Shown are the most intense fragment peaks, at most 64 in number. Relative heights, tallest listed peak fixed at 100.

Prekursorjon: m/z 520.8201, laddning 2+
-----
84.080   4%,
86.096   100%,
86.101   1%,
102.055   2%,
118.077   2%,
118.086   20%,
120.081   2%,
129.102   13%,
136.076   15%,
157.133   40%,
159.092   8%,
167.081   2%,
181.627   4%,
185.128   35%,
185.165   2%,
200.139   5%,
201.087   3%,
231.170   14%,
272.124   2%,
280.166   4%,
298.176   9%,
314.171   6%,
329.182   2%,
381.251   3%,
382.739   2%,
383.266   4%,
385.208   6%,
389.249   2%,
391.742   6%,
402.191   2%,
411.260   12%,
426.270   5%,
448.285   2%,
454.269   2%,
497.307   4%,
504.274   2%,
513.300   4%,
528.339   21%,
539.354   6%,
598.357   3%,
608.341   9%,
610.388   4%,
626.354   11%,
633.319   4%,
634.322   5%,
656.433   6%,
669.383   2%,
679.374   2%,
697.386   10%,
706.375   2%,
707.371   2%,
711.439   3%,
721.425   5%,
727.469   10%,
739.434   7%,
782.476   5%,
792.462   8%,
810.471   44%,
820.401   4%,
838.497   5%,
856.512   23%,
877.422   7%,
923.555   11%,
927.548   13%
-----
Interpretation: LAEAKPSLLV (high)
Calculated mass: 1039.6277 Da; Share of listed intensity explained: 74%; Backbone bonds with an ion: 8 of 9; Organism: Arabidopsis thaliana; Observed mass: 1039.626 Da; Cleavage: one end was not made by the enzyme; Residues the ladder does not order: P6-S7
Annotation: 84.080 Imm-K-NH3; 86.096 Imm-L/I; 102.055 Imm-E; 118.086 y1; 157.133 a2; 185.128 b2; 200.139 int. AK; 201.087 int. AE; 231.170 y2; 272.124 int. AEA; 280.166 int. PSL-H2O; 298.176 int. PSL; 314.171 b3; 329.182 int. EAK; 385.208 b4; 411.260 int. PSLL; 426.270 int. KPSL; 513.300 b5; 528.339 y5; 656.433 y6; 679.374 b7-H2O; 697.386 b7; 727.469 y7; 782.476 a8; 792.462 b8-H2O; 810.471 b8; 838.497 y8-H2O; 856.512 y8; 923.555 b9; 927.548 y9

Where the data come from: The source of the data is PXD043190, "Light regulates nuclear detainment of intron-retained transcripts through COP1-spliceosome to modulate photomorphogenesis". The sample was obtained from Arabidopsis thaliana. The sample: genotype: DCS2 overexpression (YFP tag); treatment: immunoprecipitation bait DCS2 (YFP tag). Proteins were digested with trypsin. The fragmentation method was HCD, and the measurements were made on Orbitrap Fusion.